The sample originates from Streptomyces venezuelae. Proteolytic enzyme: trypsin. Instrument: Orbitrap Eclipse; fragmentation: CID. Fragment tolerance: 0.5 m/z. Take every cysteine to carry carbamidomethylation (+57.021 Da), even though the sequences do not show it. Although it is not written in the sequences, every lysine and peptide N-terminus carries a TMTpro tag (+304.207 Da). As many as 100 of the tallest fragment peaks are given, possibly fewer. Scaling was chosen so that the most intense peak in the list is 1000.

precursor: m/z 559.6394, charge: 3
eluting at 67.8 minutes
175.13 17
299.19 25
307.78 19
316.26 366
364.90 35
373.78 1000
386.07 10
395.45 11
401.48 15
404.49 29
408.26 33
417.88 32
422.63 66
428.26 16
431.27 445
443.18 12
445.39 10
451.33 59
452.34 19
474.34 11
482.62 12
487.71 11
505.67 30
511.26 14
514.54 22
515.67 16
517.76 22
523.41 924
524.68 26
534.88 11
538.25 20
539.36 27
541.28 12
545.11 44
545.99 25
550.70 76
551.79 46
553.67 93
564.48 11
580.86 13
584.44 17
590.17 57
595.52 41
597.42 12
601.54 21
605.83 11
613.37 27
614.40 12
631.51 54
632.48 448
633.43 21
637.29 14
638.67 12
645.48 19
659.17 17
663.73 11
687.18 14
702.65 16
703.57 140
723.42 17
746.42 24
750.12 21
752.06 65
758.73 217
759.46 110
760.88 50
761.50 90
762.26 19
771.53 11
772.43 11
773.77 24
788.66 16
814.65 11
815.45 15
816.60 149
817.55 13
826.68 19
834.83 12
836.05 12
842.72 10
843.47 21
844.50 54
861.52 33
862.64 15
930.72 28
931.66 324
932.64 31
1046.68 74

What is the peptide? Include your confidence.
1) VLDAIDDWNRR (99%)

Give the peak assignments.
mz,ion
316.26,y4^2
373.78,y5^2
404.49,b1
431.27,y6^2
523.41,y8^2
553.67,parent-H2O^3
631.51,y4
632.48,b3
633.43,b3 13C
703.57,b4
746.42,y5
752.06,b10^2
816.60,b5
817.55,b5 13C
843.47,y6-H2O
844.50,y6-NH3
861.52,y6
862.64,y6 13C
931.66,b6
932.64,b6 13C
1046.68,b7

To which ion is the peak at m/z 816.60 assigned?
m/z 816.60 represents b5, namely the first 5 residues (VLDAI), charge 1+.

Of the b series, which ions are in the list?
b1, b3, b4, b5, b6, b7 and b10.